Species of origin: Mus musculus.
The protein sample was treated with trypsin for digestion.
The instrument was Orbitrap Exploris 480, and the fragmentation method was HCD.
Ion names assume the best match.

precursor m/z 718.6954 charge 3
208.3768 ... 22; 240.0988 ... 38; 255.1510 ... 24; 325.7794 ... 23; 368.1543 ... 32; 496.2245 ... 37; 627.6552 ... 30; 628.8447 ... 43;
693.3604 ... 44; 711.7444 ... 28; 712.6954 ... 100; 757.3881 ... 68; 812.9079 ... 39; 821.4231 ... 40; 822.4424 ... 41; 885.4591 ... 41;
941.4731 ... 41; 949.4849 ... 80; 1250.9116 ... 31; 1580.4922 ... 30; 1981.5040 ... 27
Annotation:
628.84	y11++
693.36	y12++
757.39	y13++
821.42	y14++
885.46	y15++
949.48	y16++
812.91	y14-NH3++
240.10	b2-NH3
368.15	b3-NH3
496.22	b4-NH3
712.70	precursor-H2O+++
Rank 1: QQQQQQEVDRPGPLSYPR (probable, 90%)
Modified residues: none
Theoretical neutral mass: 2153.0614 Da
Error: +1.4 ppm
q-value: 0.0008
Organism: Mus musculus
Observed mass: 2153.064 Da
Order taken from the database: V8-R18